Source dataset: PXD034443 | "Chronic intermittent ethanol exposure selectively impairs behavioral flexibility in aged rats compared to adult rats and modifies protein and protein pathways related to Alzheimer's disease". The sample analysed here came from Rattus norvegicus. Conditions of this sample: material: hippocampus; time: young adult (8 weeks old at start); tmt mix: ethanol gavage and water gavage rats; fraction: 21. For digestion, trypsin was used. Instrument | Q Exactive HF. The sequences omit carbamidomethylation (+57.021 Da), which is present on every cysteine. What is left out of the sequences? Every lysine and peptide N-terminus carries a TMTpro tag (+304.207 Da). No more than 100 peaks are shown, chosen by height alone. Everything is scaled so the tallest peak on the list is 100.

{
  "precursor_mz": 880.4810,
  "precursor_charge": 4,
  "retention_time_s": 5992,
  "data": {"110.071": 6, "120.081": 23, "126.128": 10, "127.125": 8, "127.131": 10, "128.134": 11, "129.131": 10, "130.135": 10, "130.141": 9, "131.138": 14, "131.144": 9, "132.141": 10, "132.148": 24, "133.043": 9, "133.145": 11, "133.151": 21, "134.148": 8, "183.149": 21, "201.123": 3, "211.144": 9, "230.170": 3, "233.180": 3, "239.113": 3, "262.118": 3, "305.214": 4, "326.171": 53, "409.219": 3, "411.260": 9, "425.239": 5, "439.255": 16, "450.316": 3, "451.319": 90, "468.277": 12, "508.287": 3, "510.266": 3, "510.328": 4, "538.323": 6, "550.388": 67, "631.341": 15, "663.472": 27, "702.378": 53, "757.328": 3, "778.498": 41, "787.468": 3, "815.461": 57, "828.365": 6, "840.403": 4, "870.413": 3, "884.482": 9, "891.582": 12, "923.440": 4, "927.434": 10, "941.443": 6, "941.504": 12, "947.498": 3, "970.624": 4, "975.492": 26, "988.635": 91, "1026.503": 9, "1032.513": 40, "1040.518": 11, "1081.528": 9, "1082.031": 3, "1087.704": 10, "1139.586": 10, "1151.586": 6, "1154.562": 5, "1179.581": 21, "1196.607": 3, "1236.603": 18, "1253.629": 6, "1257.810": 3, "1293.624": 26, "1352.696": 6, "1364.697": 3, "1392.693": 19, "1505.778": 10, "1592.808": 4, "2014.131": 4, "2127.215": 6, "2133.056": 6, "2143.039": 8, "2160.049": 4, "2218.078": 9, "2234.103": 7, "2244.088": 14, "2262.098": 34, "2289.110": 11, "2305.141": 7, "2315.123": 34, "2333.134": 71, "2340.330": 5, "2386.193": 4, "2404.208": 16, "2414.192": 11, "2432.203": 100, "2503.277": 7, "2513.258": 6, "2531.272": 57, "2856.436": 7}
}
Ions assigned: 451.319 y1 +K, 550.388 y2 +V, 663.472 y3 +L, 778.498 y4 +D, 891.582 y5 +L, 988.635 y6 +P, 1087.704 y7 +V, 1257.810 y9 +AV, 2014.131 y16, 2127.215 y17 +L, 2340.330 y20 +GGV, 468.277 b1 +Y, 631.341 b2 +Y, 702.378 b3 +A, 815.461 b4 +L, 975.492 b5 +C, 1032.513 b6 +G, 1179.581 b7 +F, 1236.603 b8 +G, 1293.624 b9 +G, 1392.693 b10 +V, 1505.778 b11 +L, 1592.808 b12 +S, 2262.098 b18, 2333.134 b19 +A, 2432.203 b20 +V, 2531.272 b21 +V, 2856.436 b24 +PLD, 970.624 y6-H2O, 2143.039 b17-H2O, 2244.088 b18-H2O, 2315.123 b19-H2O, 2414.192 b20-H2O, 2513.258 b21-H2O, 787.468 a4, 947.498 a5, 1151.586 a7, 1364.697 a10, 2234.103 a18, 2305.141 a19, 2404.208 a20, 2503.277 a21, 183.149 internal-PL-CO, 201.123 internal-LS, 211.144 internal-PL, 239.113 internal-TH, 262.118 internal-GFG, 326.171 internal-PLD, 409.219 internal-GLTH, 425.239 internal-VPLD, 439.255 internal-PLDL, 538.323 internal-PLDLV, 110.071 imm. H, 120.081 imm. F, 133.043 imm. C(cam), 305.214 intact tag, 126.128 tag reporter, 127.125 tag reporter, 127.131 tag reporter, 128.134 tag reporter, 129.131 tag reporter, 130.135 tag reporter, 130.141 tag reporter, 131.138 tag reporter, 131.144 tag reporter, 132.141 tag reporter, 132.148 tag reporter, 133.145 tag reporter, 133.151 tag reporter, 134.148 tag reporter
ID: YYALCGFGGVLSCGLTHTAVVPLDLVK
Match confidence: secure, 99%
PTMs: only the fixed ones
Calculated mass: 3517.8963 Da
Bonds covered: 21 of 26
Taxon: Rattus norvegicus
Order not fixed by the main ion series: C13-T18